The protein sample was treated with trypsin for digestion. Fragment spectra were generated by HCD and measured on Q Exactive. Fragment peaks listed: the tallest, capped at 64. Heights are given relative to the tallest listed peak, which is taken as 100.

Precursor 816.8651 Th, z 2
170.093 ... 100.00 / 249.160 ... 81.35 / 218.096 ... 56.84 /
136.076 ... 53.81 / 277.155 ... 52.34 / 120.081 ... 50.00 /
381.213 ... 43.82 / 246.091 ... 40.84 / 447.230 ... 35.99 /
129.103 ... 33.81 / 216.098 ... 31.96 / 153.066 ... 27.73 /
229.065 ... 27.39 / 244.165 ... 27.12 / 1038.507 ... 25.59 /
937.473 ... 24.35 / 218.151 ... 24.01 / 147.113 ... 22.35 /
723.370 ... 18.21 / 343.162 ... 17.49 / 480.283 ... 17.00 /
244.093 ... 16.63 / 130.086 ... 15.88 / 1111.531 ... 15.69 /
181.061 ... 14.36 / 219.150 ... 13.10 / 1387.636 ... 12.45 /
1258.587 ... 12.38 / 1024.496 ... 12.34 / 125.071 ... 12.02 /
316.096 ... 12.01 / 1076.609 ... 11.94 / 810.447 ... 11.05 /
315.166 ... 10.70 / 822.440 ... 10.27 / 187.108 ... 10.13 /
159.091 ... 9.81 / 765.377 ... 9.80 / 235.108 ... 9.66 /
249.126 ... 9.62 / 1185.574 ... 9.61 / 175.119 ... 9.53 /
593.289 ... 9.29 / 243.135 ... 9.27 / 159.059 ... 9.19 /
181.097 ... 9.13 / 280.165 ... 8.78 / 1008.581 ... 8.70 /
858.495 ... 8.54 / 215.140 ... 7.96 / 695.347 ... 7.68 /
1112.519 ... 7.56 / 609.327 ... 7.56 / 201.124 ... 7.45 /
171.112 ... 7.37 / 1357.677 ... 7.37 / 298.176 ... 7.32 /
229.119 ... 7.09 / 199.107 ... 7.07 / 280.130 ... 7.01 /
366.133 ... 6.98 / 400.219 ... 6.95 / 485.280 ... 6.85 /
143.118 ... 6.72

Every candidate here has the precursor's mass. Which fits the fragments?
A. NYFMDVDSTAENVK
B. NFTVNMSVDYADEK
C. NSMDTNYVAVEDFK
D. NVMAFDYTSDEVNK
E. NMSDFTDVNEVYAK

Option E, NMSDFTDVNEVYAK.

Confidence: very strong, 99%
Assigned peaks: 120.081 (imm. F), 129.103 (y1-H2O), 130.086 (y1-NH3), 136.076 (imm. Y), 147.113 (y1), 201.124 (y2-NH3), 218.096 (a2), 218.151 (y2), 229.065 (b2-NH3), 246.091 (b2), 316.096 (b3-NH3), 343.162 (int(VNE)), 381.213 (y3), 480.283 (y4), 593.289 (y10(2+)), 609.327 (y5), 723.370 (y6), 822.440 (y7), 937.473 (y8), 1038.507 (y9), 1185.574 (y10), 1387.636 (y12)